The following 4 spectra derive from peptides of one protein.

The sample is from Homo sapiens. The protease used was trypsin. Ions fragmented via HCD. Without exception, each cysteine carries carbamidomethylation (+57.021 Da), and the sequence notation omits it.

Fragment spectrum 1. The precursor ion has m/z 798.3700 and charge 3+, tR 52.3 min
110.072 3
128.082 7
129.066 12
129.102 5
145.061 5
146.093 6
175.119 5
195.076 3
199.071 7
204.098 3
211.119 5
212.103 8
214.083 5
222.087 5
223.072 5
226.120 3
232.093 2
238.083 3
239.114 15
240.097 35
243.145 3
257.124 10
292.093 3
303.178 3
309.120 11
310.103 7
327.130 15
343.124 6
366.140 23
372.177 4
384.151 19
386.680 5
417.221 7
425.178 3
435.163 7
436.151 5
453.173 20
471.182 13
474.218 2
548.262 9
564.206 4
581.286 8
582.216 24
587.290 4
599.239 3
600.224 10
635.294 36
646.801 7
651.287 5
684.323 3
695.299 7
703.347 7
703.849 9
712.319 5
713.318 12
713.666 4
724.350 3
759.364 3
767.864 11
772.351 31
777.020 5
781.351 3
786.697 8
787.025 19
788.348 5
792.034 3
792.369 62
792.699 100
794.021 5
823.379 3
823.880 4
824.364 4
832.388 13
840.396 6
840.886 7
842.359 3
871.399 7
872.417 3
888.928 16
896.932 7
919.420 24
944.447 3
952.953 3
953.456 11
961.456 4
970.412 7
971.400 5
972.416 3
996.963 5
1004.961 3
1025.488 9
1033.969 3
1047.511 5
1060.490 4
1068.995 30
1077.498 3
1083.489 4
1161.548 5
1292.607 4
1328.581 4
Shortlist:
1) QQSGSELEELMNKFHSMNQR [secure]
Peak assignments: 792.699 (prec-NH3(3+)), 792.369 (prec-H2O(3+)), 635.294 (y5), 240.097 (b2-NH3), 772.351 (y6), 1068.995 (y18(2+)), 919.420 (y7), 384.151 (b4-NH3), 888.928 (y14(2+)), 239.114 (b2-H2O), 327.130 (b3-NH3), 471.182 (b5-NH3), 832.388 (y13(2+)), 713.318 (b7-NH3), 953.456 (y15(2+)), 767.864 (y12(2+)), 257.124 (b2), 600.224 (b6-NH3), 1025.488 (y17(2+)), 548.262 (y4), 703.849 (y11(2+) isotope), 581.286 (y9(2+)), 970.412 (b9-H2O), 871.399 (b15-NH3(2+)), 417.221 (y3), 703.347 (y11(2+)), 646.801 (y10(2+)), 971.400 (b9-NH3), 712.319 (b7-H2O), 1161.548 (y9), 214.083 (internal-SGS-H2O), 386.680 (y6(2+)), 1047.511 (y8), 145.061 (internal-SG), 175.119 (y1), 996.963 (y16(2+)), 1083.489 (b10-H2O), 1060.490 (y18-NH3(2+)), 372.177 (internal-ELE), 823.880 (y13-NH3(2+)), 1292.607 (y10), 1328.581 (b12-H2O), 823.379 (y13-H2O(2+)), 110.072 (imm(H)), 944.447 (y15-H2O(2+)), 243.145 (internal-NK), 842.359 (b8-NH3), 303.178 (y2), 759.364 (y12-NH3(2+)), 599.239 (b6-H2O), 232.093 (internal-SGS)

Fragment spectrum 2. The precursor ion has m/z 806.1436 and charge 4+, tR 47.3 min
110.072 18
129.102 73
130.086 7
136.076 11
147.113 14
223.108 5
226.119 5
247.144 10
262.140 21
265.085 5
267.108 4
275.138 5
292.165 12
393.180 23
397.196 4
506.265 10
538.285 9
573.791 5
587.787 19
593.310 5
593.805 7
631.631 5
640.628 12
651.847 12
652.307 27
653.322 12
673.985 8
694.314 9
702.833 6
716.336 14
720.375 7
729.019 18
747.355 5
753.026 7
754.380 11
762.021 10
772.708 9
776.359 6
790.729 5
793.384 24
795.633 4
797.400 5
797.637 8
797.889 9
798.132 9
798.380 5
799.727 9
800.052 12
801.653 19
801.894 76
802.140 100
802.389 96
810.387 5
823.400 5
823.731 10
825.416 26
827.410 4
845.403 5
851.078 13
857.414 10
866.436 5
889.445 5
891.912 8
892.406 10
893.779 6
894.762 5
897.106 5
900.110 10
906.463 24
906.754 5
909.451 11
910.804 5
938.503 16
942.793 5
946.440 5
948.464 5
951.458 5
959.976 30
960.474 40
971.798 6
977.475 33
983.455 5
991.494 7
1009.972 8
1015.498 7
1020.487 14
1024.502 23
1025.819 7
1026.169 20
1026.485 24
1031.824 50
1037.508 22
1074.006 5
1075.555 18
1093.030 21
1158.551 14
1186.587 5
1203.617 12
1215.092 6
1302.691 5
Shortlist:
1) KYSNSNVIMHETSQYHVQHLATFIMDK [secure]
Peak assignments: 129.102 (y1-H2O), 1031.824 (y26(3+)), 960.474 (y16(2+) isotope), 977.475 (y25(3+)), 959.976 (y16(2+)), 652.307 (b11(2+)), 825.416 (y7), 793.384 (b7), 906.463 (b8), 1024.502 (y17(2+)), 393.180 (y3), 1037.508 (b9), 1093.030 (y18(2+)), 262.140 (y2), 587.787 (b10(2+)), 1075.555 (y9), 110.072 (imm(H)), 729.019 (y18(3+)), 938.503 (y8), 1020.487 (b9-NH3), 147.113 (y1), 716.336 (b18(3+)), 1158.551 (y19(2+)), 640.628 (b16(3+)), 292.165 (b2), 651.847 (y11(2+)), 1203.617 (y10), 754.380 (y6), 136.076 (imm(Y)), 909.451 (y15(2+)), 892.406 (b15(2+) isotope), 823.731 (b21(3+) isotope), 506.265 (y4), 762.021 (b19(3+)), 857.414 (y14-NH3(2+)), 538.285 (y9(2+)), 772.708 (y19(3+)), 799.727 (b20(3+)), 694.314 (b6), 1009.972 (b17(2+)), 891.912 (b15(2+)), 593.805 (y10-NH3(2+)), 1025.819 (b26(3+)), 130.086 (y1-NH3), 720.375 (y12(2+)), 1015.498 (y17-H2O(2+)), 702.833 (b12(2+)), 776.359 (b7-NH3), 1215.092 (y20(2+)), 810.387 (b14(2+)), 1186.587 (y10-NH3), 1074.006 (b18(2+)), 823.400 (b21(3+)), 1302.691 (y11), 951.458 (y16-NH3(2+)), 593.310 (y10-H2O(2+)), 275.138 (b2-NH3), 948.464 (y24(3+)), 889.445 (b8-NH3), 397.196 (b7(2+)), 267.108 (internal-HE)

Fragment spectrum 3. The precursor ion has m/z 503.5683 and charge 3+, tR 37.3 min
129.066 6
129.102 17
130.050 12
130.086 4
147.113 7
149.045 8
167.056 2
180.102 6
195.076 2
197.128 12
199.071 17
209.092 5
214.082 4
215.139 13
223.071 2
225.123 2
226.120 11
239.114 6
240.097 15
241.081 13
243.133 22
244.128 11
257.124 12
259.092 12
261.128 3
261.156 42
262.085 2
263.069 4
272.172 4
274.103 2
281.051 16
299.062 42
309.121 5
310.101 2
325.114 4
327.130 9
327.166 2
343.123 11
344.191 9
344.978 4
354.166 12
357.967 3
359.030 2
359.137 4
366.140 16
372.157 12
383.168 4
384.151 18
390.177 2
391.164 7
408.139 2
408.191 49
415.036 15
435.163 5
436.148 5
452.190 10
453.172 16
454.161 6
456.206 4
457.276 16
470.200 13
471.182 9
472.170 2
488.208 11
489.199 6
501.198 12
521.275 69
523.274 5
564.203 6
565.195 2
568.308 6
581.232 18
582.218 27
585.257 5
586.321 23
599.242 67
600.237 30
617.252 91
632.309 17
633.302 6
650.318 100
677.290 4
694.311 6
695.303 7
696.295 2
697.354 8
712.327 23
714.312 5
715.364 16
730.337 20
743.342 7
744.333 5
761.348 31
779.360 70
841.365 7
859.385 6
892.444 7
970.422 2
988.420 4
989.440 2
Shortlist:
1) QQSGSELEELM(ox)NK [secure]
Peak assignments: 650.318 (y5), 617.252 (b6), 779.360 (y6), 521.275 (y4), 599.242 (b6-H2O), 408.191 (y3), 261.156 (y2), 761.348 (y6-H2O), 712.327 (b7-H2O), 586.321 (y5-CH4SO), 243.133 (internal-EL), 730.337 (b7), 384.151 (b4-NH3), 632.309 (y5-H2O), 129.102 (y1-H2O), 715.364 (y6-CH4SO), 457.276 (y4-CH4SO), 240.097 (b2-NH3), 241.081 (internal-EE-H2O), 215.139 (internal-EL-CO), 470.200 (b5-H2O), 259.092 (internal-EE), 257.124 (b2), 244.128 (y2-NH3), 488.208 (b5), 327.130 (b3-NH3), 344.191 (y3-CH4SO), 471.182 (b5-NH3), 147.113 (y1), 391.164 (y3-NH3), 892.444 (y7), 841.365 (b8-H2O), 859.385 (b8), 239.114 (b2-H2O), 988.420 (b9), 130.086 (y1-NH3), 383.168 (b4-H2O), 261.128 (internal-LM(ox)), 225.123 (internal-EL-H2O), 262.085 (internal-M(ox)N), 274.103 (internal-GSE), 390.177 (y3-H2O)

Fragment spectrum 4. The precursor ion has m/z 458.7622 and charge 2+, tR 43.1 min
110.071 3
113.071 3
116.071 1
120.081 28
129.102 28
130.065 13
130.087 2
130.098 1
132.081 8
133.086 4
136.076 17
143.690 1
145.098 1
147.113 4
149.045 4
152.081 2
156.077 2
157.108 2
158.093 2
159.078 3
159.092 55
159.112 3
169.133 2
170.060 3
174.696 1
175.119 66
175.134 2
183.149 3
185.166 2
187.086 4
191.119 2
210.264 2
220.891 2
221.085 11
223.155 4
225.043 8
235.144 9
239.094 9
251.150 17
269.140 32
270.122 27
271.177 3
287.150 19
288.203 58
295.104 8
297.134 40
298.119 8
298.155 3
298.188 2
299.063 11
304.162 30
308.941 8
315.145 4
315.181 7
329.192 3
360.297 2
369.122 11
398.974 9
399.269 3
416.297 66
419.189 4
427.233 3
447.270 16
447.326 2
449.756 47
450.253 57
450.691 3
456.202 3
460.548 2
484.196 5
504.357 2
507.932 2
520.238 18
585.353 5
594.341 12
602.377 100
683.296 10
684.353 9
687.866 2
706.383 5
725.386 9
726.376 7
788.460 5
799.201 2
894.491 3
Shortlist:
1) QWWKLR [secure]
Peak assignments: 602.377 (y4), 416.297 (y3), 175.119 (y1), 288.203 (y2), 450.253 (prec-NH3(2+)), 159.092 (imm(W)), 449.756 (prec-H2O(2+)), 297.134 (b2-H2O), 287.150 (a2), 298.119 (b2-NH3), 315.181 (internal-WK), 484.196 (b3-NH3), 585.353 (y4-NH3), 788.460 (y5), 315.145 (b2), 271.177 (y2-NH3), 399.269 (y3-NH3), 157.108 (y1-H2O), 158.093 (y1-NH3)

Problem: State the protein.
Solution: Epidermal growth factor receptor kinase substrate 8-like protein 2 (EPS8L2, Q9H6S3).

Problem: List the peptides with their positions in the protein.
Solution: KYSNSNVIMHETSQYHVQHLATFIMDK (38-64), QWWKLR (527-532), QQSGSELEELMNK (691-703), QQSGSELEELMNKFHSMNQR (691-710).

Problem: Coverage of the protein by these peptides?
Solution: A total of 53 of 715 residues (7%).